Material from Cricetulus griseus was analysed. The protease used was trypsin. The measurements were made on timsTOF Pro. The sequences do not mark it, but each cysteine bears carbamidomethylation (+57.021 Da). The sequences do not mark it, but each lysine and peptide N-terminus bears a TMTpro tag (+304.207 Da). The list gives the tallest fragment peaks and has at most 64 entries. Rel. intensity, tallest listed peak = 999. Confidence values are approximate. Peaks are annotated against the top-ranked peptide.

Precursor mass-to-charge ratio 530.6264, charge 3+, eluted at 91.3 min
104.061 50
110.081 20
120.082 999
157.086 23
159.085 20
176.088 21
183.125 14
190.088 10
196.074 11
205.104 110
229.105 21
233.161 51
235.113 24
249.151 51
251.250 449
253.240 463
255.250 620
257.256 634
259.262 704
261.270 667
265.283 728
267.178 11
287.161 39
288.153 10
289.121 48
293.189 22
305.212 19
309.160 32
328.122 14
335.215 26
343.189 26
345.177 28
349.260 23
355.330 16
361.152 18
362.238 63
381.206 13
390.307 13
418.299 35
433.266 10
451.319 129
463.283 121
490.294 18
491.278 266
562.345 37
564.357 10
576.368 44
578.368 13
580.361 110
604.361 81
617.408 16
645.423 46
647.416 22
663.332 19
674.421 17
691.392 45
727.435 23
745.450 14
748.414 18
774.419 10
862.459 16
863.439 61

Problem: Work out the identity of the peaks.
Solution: 120.08: imm(F) | 491.28: b2 | 451.32: y1 | 463.28: a2 | 580.36: y2 | 604.36: b3 | 362.24: b1 | 863.44: b6 | 691.39: b4 | 576.37: a3 | 562.35: y2-H2O | 727.44: y3 | 305.21: intact tag | 748.41: b5

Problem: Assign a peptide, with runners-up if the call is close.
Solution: GELSGDFEK (confidence 99%)